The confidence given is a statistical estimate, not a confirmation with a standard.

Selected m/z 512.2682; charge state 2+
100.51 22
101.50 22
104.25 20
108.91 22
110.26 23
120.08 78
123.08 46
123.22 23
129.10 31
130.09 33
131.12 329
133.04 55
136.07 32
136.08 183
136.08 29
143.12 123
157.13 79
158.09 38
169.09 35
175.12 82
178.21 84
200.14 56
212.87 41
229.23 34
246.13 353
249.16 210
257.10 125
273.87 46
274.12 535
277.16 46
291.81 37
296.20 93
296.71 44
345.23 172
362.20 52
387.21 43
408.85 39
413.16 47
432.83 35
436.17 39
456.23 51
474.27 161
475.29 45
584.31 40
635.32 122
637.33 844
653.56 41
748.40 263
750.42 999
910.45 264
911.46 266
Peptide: LC[Carbamidomethyl]IYEGLR [very strong]
Molecular formula: C45H74N12O13S
Precursor mass error: -0.1 ppm
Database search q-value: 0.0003
Protein match: Dynein heavy chain, putative (PBANKA_0214000, A0A509ADV1)
Location: 3077-3084
Measured neutral mass: 1022.522 Da
Annotation: {"133.04": "imm(C(cam))", "136.08": "imm(Y)", "158.09": "y1-NH3", "175.12": "y1", "246.13": "a2", "249.16": "int. IY-CO", "274.12": "b2", "277.16": "int. IY", "345.23": "y3", "387.21": "b3", "474.27": "y4", "637.33": "y5", "750.42": "y6", "910.45": "y7", "911.46": "y7 isotope"}

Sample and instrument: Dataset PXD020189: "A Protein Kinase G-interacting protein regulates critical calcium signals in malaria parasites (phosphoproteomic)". The sample originates from Plasmodium berghei ANKA. The study examines how the cGMP-dependent protein kinase PKG controls calcium signals in malaria parasites through its partner protein ICM1. Phosphoproteomic analysis in Plasmodium berghei gametocytes maps a densely phosphorylated ICM1 region whose phosphorylation depends on PKG activity. Sample details: strain: ANKA. Proteins were proteolysed with trypsin. Which instrument? Orbitrap Fusion Lumos.